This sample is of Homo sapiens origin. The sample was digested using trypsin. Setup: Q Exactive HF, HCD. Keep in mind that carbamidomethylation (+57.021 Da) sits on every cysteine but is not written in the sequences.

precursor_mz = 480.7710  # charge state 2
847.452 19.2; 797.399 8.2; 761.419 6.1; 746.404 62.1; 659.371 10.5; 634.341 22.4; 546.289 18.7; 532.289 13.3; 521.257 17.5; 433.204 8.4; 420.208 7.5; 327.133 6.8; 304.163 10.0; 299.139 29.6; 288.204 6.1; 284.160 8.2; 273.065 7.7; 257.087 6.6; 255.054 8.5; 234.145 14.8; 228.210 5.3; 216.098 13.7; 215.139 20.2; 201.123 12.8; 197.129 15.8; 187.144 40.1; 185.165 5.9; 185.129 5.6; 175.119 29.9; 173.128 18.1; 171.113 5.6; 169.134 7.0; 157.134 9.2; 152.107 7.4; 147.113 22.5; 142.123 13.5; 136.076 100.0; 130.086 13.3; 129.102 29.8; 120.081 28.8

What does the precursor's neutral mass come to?
The value is 959.527 Da, the product of (m/z − 1.00728) and 2.

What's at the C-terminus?
R (arginine).

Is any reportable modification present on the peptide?
No modification to report.

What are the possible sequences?
LTSLLEER 99%

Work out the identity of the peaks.
y1 at 175.12; a2 at 187.14; b2-H2O at 197.13; b2 at 215.14; b3-H2O at 284.16; y2 at 304.16; y3 at 433.20; y4 at 546.29; y5 at 659.37; y6 at 746.40; y7 at 847.45